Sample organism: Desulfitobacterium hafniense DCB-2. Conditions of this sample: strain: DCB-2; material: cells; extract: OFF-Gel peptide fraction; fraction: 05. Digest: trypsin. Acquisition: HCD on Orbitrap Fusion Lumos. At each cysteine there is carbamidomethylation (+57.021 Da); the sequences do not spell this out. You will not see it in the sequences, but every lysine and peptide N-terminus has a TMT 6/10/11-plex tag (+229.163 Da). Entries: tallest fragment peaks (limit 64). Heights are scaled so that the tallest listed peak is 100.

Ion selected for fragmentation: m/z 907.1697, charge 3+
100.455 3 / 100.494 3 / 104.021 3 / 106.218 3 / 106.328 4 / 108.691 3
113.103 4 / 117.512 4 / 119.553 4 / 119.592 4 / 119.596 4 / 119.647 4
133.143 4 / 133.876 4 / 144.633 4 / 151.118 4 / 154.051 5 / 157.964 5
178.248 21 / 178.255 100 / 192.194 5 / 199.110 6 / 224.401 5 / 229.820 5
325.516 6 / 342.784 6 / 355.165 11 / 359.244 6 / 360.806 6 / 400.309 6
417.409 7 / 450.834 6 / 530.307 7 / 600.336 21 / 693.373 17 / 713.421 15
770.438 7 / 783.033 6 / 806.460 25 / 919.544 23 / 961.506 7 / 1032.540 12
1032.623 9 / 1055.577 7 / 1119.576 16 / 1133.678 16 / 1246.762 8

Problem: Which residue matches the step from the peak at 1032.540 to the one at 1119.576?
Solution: For a gap of 87.036, the match is serine (S), with residue mass 87.032.

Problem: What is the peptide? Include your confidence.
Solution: NQQIM[Oxidation]TASPEQLTLLLYNGALR
Probability correct: 0.99

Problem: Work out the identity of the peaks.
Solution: 359.244: y3 | 530.307: y5 | 693.373: y6 | 806.460: y7 | 919.544: y8 | 1032.623: y9 | 1133.678: y10 | 1246.762: y11 | 600.336: b3 | 713.421: b4 | 961.506: b6 | 1032.540: b7 | 1119.576: b8 | 1055.577: b8-CH4SO | 355.165: PEQ internal

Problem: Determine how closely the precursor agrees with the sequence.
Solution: Compared with the calculated m/z (907.1599), the error amounts to +10.9 ppm.

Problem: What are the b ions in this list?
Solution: b3, b4, b6, b7 and b8.